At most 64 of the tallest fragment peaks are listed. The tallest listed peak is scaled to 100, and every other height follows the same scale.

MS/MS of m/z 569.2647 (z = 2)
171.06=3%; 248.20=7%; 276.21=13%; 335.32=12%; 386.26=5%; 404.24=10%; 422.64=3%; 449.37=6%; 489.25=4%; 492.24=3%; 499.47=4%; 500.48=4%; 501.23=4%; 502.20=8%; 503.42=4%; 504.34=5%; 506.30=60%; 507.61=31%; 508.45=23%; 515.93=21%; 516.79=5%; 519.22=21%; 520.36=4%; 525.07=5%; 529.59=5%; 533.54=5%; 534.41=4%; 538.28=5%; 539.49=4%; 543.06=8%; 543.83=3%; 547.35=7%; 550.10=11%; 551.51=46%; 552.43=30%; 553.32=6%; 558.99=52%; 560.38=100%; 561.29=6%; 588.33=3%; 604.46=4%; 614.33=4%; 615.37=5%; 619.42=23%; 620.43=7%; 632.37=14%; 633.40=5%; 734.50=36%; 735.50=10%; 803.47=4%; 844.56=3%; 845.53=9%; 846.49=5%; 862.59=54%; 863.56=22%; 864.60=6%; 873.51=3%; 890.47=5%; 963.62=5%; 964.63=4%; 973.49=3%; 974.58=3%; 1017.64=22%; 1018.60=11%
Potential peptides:
#1 C[Propionamide]TQDLGNSTK: 0.90
Mods: propionamide on C1
Elemental formula: C44H76N14O19S
Calculated monoisotopic mass: 1136.5132 Da
Share of listed intensity explained: 56%
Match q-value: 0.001
From protein: Talin-1 (TLN1, Q9Y490)
Neutral mass: 1136.515 Da
Assigned peaks:
276.21  b2
335.32  y3
386.26  b3-H2O
404.24  b3
449.37  y4
489.25  y5-NH3
502.20  b4-NH3
506.30  y5
519.22  b4
520.36  b4 13C
560.38  prec-H2O^2
614.33  b5-H2O
615.37  b5-NH3
619.42  y6
620.43  y6 13C
632.37  b5
633.40  b5 13C
734.50  y7
735.50  y7 13C
803.47  b7
844.56  y8-H2O
845.53  y8-NH3
846.49  y8-NH3 13C
862.59  y8
863.56  y8 13C
873.51  b8-NH3
890.47  b8
963.62  y9
964.63  y9 13C
973.49  b9-H2O

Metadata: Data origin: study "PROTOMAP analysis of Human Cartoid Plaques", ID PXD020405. Sample: Homo sapiens. Protein digestion was performed with trypsin. Fragmentation type: CID. The fragment scans are low resolution (about ±0.5 m/z).